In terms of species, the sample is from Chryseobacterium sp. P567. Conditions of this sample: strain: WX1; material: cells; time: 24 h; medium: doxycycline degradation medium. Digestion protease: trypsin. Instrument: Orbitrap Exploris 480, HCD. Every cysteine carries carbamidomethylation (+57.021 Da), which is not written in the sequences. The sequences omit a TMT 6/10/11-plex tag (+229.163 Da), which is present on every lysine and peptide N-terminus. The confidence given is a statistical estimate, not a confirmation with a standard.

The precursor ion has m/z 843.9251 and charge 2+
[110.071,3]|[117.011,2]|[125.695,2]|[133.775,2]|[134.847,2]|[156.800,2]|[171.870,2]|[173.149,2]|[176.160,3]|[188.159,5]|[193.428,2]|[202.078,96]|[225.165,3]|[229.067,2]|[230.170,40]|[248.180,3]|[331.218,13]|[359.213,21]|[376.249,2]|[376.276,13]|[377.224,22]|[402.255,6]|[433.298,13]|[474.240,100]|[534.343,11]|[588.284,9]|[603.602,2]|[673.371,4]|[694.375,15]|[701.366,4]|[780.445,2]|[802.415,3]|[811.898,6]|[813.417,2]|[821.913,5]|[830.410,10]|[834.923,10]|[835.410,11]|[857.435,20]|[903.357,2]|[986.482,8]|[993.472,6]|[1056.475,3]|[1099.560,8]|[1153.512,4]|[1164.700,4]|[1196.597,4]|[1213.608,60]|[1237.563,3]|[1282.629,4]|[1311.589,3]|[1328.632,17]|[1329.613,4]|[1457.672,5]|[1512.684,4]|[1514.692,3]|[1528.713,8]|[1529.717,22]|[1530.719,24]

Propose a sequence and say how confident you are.
EN(deam)NLEYCTGK
Estimated confidence: near certain

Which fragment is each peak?
376.276 -> y1, 433.298 -> y2, 534.343 -> y3, 694.375 -> y4, 857.435 -> y5, 986.482 -> y6, 1099.560 -> y7, 1213.608 -> y8, 1328.632 -> y9, 359.213 -> b1, 474.240 -> b2, 588.284 -> b3, 701.366 -> b4, 830.410 -> b5, 993.472 -> b6, 1153.512 -> b7, 331.218 -> a1, 673.371 -> a4, 802.415 -> a5, 834.923 -> precursor-18^2+, 835.410 -> precursor-17^2+, 230.170 -> cleaved tag

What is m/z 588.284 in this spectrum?
m/z 588.284 is b3: the first 3 residues (ENN), charge 1+.

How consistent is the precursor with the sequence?
That is an error of +1.2 ppm, since the calculated m/z is 843.9241.

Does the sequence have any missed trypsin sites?
None present.